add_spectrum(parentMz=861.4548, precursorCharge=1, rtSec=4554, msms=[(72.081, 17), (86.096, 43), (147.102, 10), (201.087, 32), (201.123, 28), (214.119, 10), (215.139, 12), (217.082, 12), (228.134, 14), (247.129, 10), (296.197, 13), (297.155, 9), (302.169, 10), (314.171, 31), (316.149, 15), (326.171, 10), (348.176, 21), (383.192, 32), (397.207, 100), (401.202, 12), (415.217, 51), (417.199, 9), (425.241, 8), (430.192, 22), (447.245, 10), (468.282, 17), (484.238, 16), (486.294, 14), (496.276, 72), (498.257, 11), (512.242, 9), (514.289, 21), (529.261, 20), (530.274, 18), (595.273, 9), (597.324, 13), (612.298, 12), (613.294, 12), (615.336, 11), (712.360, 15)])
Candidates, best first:
1) AELTVTDL - 0.99
Modified residues: none | Chemical formula: C37H64N8O15 | Monoisotopic mass: 860.4491 Da | Mass error: -1.8 ppm | Share of listed intensity explained: 65% | Bond coverage: 5 of 7 | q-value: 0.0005 | From protein: Lysophosphatidylcholine acyltransferase 1 (LPCAT1, Q8NF37) | Position in protein: 452-459 | Precursor neutral mass: 860.448 Da | Stretches of unproven order: A1-E2, D7-L8
Ions assigned: 72.081 -> Imm-V, 86.096 -> Imm-L/I, 201.087 -> b2, 201.123 -> TV internal, 215.139 -> LT internal, 217.082 -> TD internal, 247.129 -> y2, 302.169 -> TVT internal, 314.171 -> b3, 316.149 -> VTD internal, 348.176 -> y3, 397.207 -> b4-H2O, 415.217 -> b4, 417.199 -> TVTD internal, 447.245 -> y4, 486.294 -> a5, 496.276 -> b5-H2O, 514.289 -> b5, 597.324 -> b6-H2O, 615.336 -> b6

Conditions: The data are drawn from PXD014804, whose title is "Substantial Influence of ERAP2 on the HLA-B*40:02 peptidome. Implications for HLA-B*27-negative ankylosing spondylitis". Sample from Homo sapiens. Conditions of this sample: strain: HMy2.C1R transfected with HLA-B*40:02; material: B lymphoblastoid cells; extract: HLA class I-bound peptides (W6/32 immunoaffinity, acid elution). No protease was used to prepare these peptides. Fragmentation: HCD; instrument: Q Exactive.